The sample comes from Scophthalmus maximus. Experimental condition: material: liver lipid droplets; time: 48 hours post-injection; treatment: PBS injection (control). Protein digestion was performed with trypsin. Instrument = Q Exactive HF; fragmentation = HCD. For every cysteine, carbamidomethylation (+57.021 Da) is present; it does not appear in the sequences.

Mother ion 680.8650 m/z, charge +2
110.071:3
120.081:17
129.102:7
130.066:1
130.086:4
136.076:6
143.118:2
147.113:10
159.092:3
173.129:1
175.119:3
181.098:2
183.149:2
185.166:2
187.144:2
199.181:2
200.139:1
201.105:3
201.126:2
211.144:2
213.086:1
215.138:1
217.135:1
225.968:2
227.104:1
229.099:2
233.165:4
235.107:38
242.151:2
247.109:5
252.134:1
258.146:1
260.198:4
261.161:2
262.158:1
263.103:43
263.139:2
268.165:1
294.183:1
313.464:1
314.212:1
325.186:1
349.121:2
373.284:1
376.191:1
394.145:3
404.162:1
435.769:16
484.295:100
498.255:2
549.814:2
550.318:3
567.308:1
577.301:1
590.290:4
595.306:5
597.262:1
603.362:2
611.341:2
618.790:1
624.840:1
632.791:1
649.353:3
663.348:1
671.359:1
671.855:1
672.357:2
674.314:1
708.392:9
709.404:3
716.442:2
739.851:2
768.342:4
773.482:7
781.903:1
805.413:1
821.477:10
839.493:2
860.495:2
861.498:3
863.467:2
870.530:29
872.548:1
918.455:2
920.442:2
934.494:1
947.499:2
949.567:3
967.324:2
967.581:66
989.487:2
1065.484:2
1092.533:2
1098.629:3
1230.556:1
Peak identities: 147.113 (y1), 260.198 (y2), 373.284 (y3), 603.362 (y5), 773.482 (y7), 870.530 (y8), 435.769 (y8^2), 967.581 (y9), 484.295 (y9^2), 1098.629 (y10), 549.814 (y10^2), 263.103 (b2), 394.145 (b3), 129.102 (y1-H2O), 130.086 (y1-NH3), 949.567 (y9-H2O), 235.107 (a2), 671.855 (precursor-H2O^2), 672.357 (precursor-NH3^2), 187.144 (int(LT-CO)), 201.105 (int(MP-CO)), 215.138 (int(LT)), 229.099 (int(MP)), 252.134 (int(PPG)), 268.165 (int(PGL)), 498.255 (int(PGLTE)), 595.306 (int(PPGLTE)), 611.341 (int(PGLTEI)), 120.081 (immonium F), 550.318 (y10^2 isotope)
Call: DFMPPGLTEIIK, confident
Modified residues: none | Monoisotopic mass: 1359.7108 Da | Precursor error: +3.4 ppm | Bonds covered: 8 of 11